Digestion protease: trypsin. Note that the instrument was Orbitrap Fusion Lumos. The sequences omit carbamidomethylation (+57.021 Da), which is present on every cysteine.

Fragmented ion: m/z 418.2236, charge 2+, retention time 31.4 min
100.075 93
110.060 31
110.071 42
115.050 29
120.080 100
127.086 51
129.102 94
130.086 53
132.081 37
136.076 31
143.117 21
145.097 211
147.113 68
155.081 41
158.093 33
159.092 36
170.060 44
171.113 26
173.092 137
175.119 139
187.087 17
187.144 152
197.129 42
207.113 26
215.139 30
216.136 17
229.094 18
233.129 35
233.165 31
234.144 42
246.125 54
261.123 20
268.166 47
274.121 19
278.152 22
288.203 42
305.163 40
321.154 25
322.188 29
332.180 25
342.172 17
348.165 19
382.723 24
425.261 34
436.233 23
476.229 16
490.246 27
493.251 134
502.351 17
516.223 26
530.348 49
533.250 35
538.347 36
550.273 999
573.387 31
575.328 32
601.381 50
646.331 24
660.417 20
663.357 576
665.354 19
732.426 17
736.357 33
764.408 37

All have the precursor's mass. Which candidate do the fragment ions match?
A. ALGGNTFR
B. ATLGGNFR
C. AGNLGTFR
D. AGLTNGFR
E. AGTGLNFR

B, ATLGGNFR.

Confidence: 0.99
Peak annotations:
| m/z | ion |
|---|---|
| 175.119 | y1 |
| 322.188 | y2 |
| 436.233 | y3 |
| 493.251 | y4 |
| 550.273 | y5 |
| 663.357 | y6 |
| 332.180 | y6++ |
| 764.408 | y7 |
| 173.092 | b2 |
| 158.093 | y1-NH3 |
| 305.163 | y2-NH3 |
| 476.229 | y4-NH3 |
| 533.250 | y5-NH3 |
| 646.331 | y6-NH3 |
| 155.081 | b2-H2O |
| 268.166 | b3-H2O |
| 145.097 | a2 |
| 115.050 | internal GG |
| 143.117 | internal LG-CO |
| 171.113 | internal LG |
| 187.144 | internal TL-CO |
| 197.129 | internal TL-H2O |
| 215.139 | internal TL |
| 229.094 | internal GGN |
| 120.080 | imm. F |